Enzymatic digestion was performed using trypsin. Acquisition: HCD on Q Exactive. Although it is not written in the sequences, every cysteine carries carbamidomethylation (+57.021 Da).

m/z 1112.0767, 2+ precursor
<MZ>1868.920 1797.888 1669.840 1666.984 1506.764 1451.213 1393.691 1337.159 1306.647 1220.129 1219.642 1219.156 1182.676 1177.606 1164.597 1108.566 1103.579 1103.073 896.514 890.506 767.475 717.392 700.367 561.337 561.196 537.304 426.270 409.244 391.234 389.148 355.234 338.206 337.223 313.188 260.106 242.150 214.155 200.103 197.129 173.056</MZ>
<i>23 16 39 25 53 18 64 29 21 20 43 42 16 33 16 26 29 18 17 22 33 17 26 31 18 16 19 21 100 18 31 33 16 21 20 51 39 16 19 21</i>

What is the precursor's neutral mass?
The expression (m/z − 1.00728) × 2 evaluates to 2222.139 Da.

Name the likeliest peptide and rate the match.
QIIAQYLSETADSLEGLPFK - secure, 99%

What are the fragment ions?
- y3, 391.234
- y13, 1393.691
- y14, 1506.764
- b2, 242.150
- y15, 1669.840
- a2, 214.155
- y11, 1177.606
- b3-NH3, 338.206
- y5, 561.337
- b3, 355.234
- parent-NH3 2+, 1103.579
- b6-NH3, 700.367
- y17, 1868.920
- y8, 890.506
- b4-NH3, 409.244
- y12, 1306.647
- int IAQ, 313.188
- b4, 426.270
- parent-H2O 2+, 1103.073
- b6, 717.392
- b3-H2O, 337.223
- b5-NH3, 537.304
- y16, 1797.888
- int AQ, 200.103

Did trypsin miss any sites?
Zero.

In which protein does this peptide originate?
Nicotinamide phosphoribosyltransferase (NEMVEDRAFT_v1g135670, A7SWS1), residues 159 to 178; number of other genes with the same peptide: 1.

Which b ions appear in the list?
b2, b3, b4 and b6.

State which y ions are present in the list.
y3, y5, y8, y11, y12, y13, y14, y15, y16 and y17.